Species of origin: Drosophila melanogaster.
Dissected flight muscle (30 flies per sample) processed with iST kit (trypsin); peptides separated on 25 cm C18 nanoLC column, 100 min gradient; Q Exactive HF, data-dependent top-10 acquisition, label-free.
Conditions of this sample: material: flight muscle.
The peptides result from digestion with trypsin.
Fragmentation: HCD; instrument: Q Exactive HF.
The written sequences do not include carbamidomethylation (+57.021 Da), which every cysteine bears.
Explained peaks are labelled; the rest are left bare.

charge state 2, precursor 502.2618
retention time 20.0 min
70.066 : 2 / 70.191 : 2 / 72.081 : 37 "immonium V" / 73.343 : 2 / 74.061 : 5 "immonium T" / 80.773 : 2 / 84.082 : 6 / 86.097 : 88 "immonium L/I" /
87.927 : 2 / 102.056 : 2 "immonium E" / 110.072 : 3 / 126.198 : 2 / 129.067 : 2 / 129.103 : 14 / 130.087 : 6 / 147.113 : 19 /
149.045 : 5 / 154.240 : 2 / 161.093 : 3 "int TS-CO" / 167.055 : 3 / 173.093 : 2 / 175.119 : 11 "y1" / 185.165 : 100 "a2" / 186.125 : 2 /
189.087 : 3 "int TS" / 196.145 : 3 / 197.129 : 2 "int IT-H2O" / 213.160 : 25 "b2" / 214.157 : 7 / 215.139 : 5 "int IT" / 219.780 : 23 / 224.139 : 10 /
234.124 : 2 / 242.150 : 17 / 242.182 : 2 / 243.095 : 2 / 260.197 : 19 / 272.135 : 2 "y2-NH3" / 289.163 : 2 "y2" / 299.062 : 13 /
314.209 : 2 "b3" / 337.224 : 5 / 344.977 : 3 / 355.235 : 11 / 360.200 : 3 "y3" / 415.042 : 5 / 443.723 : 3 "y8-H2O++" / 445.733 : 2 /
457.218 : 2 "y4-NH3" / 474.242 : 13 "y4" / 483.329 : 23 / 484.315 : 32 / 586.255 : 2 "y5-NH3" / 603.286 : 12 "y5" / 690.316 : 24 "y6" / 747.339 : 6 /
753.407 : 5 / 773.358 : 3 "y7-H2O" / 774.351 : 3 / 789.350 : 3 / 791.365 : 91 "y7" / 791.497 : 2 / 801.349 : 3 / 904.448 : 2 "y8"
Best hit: VITSENANR
Certainty: 99%
Other candidates: nothing close
Modifications: none
Elemental formula: C40H70N14O16
Intensity explained: 61%
Cleavages seen: 8 of 8
Protein's organism: Drosophila melanogaster
Neutral mass: 1002.509 Da
Order taken from the database: none